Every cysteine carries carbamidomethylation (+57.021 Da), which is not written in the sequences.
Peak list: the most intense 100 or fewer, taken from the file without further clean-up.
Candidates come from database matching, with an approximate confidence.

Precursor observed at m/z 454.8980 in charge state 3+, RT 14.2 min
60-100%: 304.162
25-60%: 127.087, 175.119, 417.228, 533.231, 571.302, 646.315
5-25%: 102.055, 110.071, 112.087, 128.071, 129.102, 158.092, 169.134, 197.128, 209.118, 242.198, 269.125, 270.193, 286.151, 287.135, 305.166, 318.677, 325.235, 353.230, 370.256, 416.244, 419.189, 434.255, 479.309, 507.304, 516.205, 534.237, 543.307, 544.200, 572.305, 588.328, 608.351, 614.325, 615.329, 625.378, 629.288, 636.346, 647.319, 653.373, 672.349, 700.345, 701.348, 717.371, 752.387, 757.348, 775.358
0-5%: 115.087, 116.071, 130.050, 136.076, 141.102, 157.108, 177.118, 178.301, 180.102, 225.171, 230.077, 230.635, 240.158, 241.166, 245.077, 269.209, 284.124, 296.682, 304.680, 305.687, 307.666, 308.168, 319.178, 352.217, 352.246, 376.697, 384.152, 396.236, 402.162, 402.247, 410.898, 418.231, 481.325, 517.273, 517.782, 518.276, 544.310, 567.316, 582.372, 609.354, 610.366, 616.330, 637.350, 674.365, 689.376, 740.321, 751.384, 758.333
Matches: no confident match
Measured neutral mass: 1361.672 Da

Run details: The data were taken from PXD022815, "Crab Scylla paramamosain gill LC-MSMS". Source organism: Scylla paramamosain. Digest: trypsin. How were the spectra acquired? On Orbitrap Fusion Lumos, using HCD.